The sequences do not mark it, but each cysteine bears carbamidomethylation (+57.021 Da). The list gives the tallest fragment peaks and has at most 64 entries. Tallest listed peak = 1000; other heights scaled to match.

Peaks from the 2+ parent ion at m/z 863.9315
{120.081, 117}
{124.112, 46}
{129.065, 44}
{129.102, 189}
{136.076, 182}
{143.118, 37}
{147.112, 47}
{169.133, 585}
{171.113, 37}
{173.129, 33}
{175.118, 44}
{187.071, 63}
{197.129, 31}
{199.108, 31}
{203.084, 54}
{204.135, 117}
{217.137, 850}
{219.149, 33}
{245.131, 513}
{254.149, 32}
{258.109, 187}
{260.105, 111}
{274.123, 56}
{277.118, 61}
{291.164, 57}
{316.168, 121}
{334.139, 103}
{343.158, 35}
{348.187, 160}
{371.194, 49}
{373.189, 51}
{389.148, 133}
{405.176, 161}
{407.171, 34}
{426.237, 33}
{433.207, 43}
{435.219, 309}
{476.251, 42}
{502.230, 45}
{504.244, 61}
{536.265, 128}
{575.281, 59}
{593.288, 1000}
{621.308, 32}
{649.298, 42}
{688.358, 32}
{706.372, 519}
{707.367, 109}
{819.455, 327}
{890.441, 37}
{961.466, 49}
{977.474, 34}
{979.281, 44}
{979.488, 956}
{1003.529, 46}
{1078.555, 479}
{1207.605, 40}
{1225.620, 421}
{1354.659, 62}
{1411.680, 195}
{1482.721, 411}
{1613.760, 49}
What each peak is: y1 +K (147.112), y2 +G (204.135), y3 +S (291.164), y4 +G (348.187), y5 +S (435.219), y6 +T (536.265), y7 +G (593.288), y8 +I (706.372), y9 +L (819.455), y10 +C (979.488), y11 +V (1078.555), y12 +F (1225.620), y13 +E (1354.659), y14 +G (1411.680), y15 +A (1482.721), y16 +M (1613.760), b2 +IM (245.131), b3 +A (316.168), b4 +G (373.189), b5 +E (502.230), b6 +F (649.298), y1-H2O (129.102), y7-H2O (575.281), y8-H2O (688.358), y10-H2O (961.466), y12-H2O (1207.605), a2 (217.137), a6 (621.308), internal-AG (129.065), internal-IG-CO (143.118), internal-IG (171.113), internal-GE (187.071), internal-MA (203.084), internal-AGE (258.109), internal-VC (260.105), internal-CL (274.123), internal-EF (277.118), internal-GEF (334.139), internal-MAGE (389.148), internal-AGEF (405.176), internal-FVC (407.171), internal-GEFV (433.207), imm. F (120.081)
Top hit: IMAGEFVCLIGTSGSGK, 0.99
Modified residues: only the fixed ones
Formula: C74H123N19O24S2
Bonds covered: 16 of 16

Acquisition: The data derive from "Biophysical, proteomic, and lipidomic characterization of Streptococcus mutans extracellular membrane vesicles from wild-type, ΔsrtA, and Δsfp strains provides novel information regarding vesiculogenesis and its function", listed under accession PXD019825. Sample from Streptococcus mutans serotype C. Recorded for this sample: material: cytoplasmic membrane; medium: Terleckyj defined medium; genotype: srtA deletion. The protein sample was treated with trypsin for digestion. The data come from Q Exactive HF.